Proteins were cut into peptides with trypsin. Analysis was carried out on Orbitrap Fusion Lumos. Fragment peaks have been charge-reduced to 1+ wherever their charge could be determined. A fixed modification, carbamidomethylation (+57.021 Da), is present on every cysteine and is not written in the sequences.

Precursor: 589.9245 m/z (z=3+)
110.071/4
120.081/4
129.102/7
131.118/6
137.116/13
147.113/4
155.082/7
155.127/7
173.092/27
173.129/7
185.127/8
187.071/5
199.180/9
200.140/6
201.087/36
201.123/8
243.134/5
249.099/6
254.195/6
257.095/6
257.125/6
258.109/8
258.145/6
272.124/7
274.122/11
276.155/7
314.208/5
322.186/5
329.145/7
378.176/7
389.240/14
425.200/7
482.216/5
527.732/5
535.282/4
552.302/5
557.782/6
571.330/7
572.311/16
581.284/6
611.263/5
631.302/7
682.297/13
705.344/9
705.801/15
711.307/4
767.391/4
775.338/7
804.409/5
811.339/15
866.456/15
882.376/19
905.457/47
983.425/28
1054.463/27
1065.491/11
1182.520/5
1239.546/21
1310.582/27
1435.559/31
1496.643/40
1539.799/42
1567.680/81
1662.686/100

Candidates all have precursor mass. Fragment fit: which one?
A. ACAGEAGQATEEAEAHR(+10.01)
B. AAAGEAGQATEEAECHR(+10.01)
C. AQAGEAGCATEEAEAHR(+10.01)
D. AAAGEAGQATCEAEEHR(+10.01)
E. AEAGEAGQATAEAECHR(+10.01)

AEAGEAGQATAEAECHR(+10.01), choice E. In terms of matched b and y ions, the counts are 2 for A, 6 for B, 2 for C, 2 for D and 18 for E.

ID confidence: 99%
Matched peaks:
110.071  imm(H)
173.092  a2
185.127  y1
187.071  internal-GE
201.087  b2
257.125  internal-AGQ
258.109  internal-EAG
272.124  b3
322.186  y2
329.145  b4
482.216  y3
527.732  y9++
611.263  y4
682.297  y5
711.307  y13-H2O++
775.338  y15-H2O++
811.339  y6
882.376  y7
983.425  y8
1054.463  y9
1182.520  y10
1239.546  y11
1310.582  y12
1496.643  y14
1567.680  y15